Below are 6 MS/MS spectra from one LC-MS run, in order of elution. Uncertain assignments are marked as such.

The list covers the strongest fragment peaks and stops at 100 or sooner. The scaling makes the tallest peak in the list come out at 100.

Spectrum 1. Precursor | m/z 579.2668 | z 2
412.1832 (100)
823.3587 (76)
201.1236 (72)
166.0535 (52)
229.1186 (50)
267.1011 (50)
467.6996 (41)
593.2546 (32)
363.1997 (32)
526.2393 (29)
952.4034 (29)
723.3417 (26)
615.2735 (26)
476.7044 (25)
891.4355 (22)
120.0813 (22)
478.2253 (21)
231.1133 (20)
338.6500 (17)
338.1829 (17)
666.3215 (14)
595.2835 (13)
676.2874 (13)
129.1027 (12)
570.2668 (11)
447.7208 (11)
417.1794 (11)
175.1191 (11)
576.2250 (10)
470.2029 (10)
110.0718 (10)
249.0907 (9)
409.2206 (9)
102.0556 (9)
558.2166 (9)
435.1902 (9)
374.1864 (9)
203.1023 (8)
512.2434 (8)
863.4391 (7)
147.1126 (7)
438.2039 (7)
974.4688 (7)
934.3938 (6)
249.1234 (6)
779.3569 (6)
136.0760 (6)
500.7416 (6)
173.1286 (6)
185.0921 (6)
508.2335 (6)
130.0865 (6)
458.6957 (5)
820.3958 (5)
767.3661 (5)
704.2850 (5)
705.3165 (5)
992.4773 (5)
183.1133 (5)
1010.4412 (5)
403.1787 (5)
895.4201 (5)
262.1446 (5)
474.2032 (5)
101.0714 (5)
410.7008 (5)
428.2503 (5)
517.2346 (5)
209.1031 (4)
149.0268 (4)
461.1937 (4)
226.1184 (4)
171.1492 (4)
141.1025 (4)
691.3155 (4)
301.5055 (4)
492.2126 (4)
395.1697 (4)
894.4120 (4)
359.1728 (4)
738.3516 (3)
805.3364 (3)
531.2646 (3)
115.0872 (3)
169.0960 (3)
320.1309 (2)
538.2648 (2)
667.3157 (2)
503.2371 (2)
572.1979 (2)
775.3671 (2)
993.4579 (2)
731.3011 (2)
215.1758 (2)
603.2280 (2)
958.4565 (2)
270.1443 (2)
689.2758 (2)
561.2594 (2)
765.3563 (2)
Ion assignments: 166.0535 -> y1, 267.1011 -> y2, 435.1902 -> y4, 492.2126 -> y5, 201.1236 -> b2, 338.1829 -> b3, 409.2206 -> b4, 595.2835 -> b6, 666.3215 -> b7, 723.3417 -> b8, 820.3958 -> b9, 410.7008 -> b9 2+, 891.4355 -> b10, 992.4773 -> b11, 203.1023 -> y2-CH4SO, 249.0907 -> y2-H2O, 320.1309 -> y3-H2O, 417.1794 -> y4-H2O, 474.2032 -> y5-H2O, 731.3011 -> y8-H2O, 470.2029 -> y10-H2O 2+, 183.1133 -> b2-H2O, 974.4688 -> b11-H2O, 173.1286 -> a2, 863.4391 -> a10, 570.2668 -> prec-H2O 2+, 226.1184 -> int(AGP), 270.1443 -> int(PAT), 395.1697 -> int(HAGE), 102.0556 -> imm(E), 110.0718 -> imm(H)
Sequence: TVHAGEAGPATM(+15.99) - very strong

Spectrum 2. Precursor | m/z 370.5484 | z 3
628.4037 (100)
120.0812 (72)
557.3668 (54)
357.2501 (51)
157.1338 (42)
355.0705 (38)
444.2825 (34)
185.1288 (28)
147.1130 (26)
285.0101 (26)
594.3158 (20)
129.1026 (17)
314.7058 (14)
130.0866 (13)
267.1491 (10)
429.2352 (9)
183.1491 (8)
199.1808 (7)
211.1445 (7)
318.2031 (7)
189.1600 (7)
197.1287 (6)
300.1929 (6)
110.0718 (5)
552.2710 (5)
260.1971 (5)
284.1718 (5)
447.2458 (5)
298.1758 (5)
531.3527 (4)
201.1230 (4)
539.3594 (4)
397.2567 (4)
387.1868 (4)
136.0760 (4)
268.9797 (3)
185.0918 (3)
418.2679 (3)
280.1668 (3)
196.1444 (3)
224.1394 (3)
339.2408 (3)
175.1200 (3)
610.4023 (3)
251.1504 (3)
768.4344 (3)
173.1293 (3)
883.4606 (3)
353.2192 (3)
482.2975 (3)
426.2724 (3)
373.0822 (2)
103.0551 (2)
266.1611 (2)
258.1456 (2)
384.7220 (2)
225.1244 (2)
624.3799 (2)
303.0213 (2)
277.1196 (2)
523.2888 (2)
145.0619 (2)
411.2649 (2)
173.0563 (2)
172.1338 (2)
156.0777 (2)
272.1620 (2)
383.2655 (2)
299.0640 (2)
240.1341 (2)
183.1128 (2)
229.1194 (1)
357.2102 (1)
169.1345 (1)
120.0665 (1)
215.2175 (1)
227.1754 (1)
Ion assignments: 147.1130 -> y1, 284.1718 -> y2, 397.2567 -> y3, 624.3799 -> y5, 768.4344 -> y7, 384.7220 -> y7 2+, 883.4606 -> y8, 227.1754 -> b2, 129.1026 -> y1-H2O, 130.0866 -> y1-NH3, 266.1611 -> y2-H2O, 267.1491 -> y2-NH3, 199.1808 -> a2, 110.0718 -> imm(H)
Sequence: LLDGSNILHK - moderate

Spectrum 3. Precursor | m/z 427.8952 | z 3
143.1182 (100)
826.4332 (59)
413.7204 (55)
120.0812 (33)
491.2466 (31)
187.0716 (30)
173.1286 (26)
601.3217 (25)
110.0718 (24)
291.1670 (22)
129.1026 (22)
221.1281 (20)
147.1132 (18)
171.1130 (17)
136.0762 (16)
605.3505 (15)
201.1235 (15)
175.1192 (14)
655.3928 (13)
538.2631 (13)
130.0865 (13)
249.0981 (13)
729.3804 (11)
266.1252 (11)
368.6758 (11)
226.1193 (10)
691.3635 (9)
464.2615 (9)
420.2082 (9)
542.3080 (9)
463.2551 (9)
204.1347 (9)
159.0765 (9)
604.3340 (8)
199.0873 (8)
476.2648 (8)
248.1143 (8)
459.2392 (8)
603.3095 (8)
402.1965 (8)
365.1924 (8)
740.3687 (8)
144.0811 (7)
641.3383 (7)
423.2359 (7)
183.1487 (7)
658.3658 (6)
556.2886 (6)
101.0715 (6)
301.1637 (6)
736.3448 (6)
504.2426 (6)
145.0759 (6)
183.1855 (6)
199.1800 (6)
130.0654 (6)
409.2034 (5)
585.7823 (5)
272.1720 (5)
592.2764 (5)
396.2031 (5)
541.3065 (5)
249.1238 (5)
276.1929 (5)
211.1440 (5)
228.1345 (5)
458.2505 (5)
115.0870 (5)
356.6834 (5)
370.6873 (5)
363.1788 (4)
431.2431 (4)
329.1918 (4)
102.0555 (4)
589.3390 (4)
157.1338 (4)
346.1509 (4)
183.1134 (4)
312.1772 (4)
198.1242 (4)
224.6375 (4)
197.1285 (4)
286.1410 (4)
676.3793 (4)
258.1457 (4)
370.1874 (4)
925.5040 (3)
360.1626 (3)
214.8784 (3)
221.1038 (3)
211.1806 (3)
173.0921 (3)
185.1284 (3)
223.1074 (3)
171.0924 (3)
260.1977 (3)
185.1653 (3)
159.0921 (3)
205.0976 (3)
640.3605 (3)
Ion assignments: 175.1192 -> y1, 365.1924 -> y2, 464.2615 -> y3, 601.3217 -> y4, 301.1637 -> y4 2+, 729.3804 -> y5, 826.4332 -> y6, 413.7204 -> y6 2+, 925.5040 -> y7, 463.2551 -> y7 2+, 556.2886 -> y9 2+, 171.1130 -> b2, 228.1345 -> b3, 356.6834 -> y5-NH3 2+, 143.1182 -> a2, 641.3383 -> prec 2+, 286.1410 -> int(GEV), 363.1788 -> int(PQH), 101.0715 -> imm(Q), 102.0555 -> imm(E), 110.0718 -> imm(H), 159.0921 -> imm(W)
Sequence: GLGEVPQHVW(+3.99)R - strong

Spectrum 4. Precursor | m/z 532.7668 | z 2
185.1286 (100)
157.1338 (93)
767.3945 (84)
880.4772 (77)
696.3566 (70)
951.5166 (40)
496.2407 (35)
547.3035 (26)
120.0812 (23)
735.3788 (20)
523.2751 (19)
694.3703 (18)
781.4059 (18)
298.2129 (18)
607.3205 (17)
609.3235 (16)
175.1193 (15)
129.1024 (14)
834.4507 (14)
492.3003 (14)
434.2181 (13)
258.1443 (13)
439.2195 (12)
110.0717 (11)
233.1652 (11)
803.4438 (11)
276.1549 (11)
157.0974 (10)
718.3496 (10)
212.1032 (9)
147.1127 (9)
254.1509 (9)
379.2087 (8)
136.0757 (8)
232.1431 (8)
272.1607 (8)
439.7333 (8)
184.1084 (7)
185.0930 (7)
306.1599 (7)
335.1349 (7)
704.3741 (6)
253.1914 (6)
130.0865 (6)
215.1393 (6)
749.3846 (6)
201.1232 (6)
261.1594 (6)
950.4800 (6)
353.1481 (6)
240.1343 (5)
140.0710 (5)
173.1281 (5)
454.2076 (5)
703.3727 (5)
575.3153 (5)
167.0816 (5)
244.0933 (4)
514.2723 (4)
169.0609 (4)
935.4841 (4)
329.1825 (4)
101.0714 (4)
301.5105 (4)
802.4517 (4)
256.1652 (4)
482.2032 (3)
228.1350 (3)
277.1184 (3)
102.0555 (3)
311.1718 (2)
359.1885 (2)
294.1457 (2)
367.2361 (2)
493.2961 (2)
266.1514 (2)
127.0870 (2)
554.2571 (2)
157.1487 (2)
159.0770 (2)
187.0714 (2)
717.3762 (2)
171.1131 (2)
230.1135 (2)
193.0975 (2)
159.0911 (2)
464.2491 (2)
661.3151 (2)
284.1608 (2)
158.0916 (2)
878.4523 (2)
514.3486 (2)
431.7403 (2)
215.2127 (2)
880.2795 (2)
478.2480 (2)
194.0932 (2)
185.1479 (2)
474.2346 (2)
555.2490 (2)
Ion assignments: 175.1193 -> y1, 306.1599 -> y2, 434.2181 -> y3, 547.3035 -> y4, 694.3703 -> y5, 781.4059 -> y6, 878.4523 -> y7, 439.7333 -> y7 2+, 935.4841 -> y8, 187.0714 -> b2, 158.0916 -> y1-NH3, 169.0609 -> b2-H2O, 353.1481 -> b4-H2O, 102.0555 -> a1, 159.0770 -> a2, 101.0714 -> imm(Q), 120.0812 -> imm(F)
Sequence: EGPSFLQMR - strong

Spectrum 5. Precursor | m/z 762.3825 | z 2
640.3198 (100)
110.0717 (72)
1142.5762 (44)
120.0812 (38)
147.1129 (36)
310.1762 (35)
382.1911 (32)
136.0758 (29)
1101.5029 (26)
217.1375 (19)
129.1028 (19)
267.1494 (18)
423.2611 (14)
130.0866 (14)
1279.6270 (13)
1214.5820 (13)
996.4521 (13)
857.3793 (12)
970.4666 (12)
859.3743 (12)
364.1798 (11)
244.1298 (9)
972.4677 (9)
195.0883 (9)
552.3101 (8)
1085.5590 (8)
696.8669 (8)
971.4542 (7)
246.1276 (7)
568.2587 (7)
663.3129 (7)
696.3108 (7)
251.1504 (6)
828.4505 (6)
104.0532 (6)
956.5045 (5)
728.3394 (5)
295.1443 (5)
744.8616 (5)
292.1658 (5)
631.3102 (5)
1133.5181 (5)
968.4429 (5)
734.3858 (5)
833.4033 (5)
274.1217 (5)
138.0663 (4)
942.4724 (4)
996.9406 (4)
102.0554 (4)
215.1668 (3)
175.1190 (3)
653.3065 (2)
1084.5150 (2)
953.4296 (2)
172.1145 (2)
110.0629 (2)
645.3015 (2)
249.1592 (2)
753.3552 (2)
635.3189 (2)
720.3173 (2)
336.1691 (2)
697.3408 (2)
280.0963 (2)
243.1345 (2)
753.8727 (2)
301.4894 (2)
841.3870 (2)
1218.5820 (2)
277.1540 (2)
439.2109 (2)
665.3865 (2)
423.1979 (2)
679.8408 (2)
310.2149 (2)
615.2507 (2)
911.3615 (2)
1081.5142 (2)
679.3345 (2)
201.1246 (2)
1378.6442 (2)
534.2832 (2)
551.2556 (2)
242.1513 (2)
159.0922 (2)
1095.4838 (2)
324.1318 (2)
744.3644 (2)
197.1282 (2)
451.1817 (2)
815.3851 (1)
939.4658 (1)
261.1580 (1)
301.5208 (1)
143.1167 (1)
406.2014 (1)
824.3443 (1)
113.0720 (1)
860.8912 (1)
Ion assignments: 147.1129 -> y1, 310.1762 -> y2, 423.2611 -> y3, 552.3101 -> y4, 665.3865 -> y5, 828.4505 -> y6, 956.5045 -> y7, 1085.5590 -> y8, 1142.5762 -> y9, 1279.6270 -> y10, 640.3198 -> y10 2+, 696.8669 -> y11 2+, 382.1911 -> b3, 439.2109 -> b4, 568.2587 -> b5, 696.3108 -> b6, 859.3743 -> b7, 972.4677 -> b8, 1101.5029 -> b9, 551.2556 -> b9 2+, 1214.5820 -> b10, 129.1028 -> y1-H2O, 130.0866 -> y1-NH3, 292.1658 -> y2-H2O, 534.2832 -> y4-H2O, 939.4658 -> y7-NH3, 631.3102 -> y10-H2O 2+, 364.1798 -> b3-H2O, 217.1375 -> a2, 753.8727 -> prec-NH3 2+, 195.0883 -> int(HG), 243.1345 -> int(LE), 249.1592 -> int(YL-CO), 251.1504 -> int(LH), 277.1540 -> int(YL), 324.1318 -> int(HGE), 102.0554 -> imm(E), 104.0532 -> imm(M), 110.0717 -> imm(H), 136.0758 -> imm(Y)
Sequence: MLHGEQYLELYK - very strong

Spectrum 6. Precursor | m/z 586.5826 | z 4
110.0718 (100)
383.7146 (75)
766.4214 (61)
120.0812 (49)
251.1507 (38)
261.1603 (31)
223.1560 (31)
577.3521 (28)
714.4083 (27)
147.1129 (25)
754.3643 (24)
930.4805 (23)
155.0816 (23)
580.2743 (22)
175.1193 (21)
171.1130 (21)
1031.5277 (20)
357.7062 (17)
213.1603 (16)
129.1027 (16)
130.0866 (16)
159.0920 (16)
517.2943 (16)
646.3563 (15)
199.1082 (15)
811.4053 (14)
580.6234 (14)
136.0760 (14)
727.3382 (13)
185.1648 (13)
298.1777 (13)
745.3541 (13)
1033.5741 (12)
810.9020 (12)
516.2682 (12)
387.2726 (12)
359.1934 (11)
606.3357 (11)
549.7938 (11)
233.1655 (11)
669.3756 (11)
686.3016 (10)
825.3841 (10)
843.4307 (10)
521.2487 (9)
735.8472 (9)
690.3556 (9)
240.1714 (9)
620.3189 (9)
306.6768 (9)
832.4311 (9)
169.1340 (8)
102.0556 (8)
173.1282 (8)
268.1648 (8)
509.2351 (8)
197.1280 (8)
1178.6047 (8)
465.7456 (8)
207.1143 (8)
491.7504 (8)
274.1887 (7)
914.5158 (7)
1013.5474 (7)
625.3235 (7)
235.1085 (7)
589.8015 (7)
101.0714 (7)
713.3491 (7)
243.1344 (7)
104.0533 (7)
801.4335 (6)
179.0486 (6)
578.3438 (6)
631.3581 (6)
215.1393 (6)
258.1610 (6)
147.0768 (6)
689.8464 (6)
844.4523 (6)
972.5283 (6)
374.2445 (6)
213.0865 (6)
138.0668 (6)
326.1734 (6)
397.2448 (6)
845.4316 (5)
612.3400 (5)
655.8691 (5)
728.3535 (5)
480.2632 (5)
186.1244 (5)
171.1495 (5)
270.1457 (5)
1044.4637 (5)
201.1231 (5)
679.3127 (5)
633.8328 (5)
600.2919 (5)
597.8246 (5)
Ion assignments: 147.1129 -> y1, 306.6768 -> y6 2+, 766.4214 -> y8, 383.7146 -> y8 2+, 1033.5741 -> y11, 517.2943 -> y11 2+, 199.1082 -> b2, 298.1777 -> b3, 397.2448 -> b4, 713.3491 -> b7, 549.7938 -> b10 2+, 606.3357 -> b11 2+, 655.8691 -> b12 2+, 129.1027 -> y1-H2O, 130.0866 -> y1-NH3, 491.7504 -> b9-NH3 2+, 597.8246 -> b11-NH3 2+, 171.1130 -> a2, 268.1648 -> int(PGI), 521.2487 -> int(PGHSAA), 110.0718 -> imm(H)
Sequence: TPVVNSDTK(+57.02)VLVPGIPGHSAAVK - moderate

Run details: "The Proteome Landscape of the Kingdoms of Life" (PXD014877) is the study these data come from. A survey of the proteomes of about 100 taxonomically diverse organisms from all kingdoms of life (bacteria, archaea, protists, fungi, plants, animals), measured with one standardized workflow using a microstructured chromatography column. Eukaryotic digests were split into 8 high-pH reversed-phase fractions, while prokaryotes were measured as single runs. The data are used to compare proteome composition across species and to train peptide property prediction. The sample: organism: Gallus gallus; fraction: high-pH fraction 7. The proteins had been digested by trypsin. Peptides were fragmented with HCD and the spectra were recorded on Q Exactive.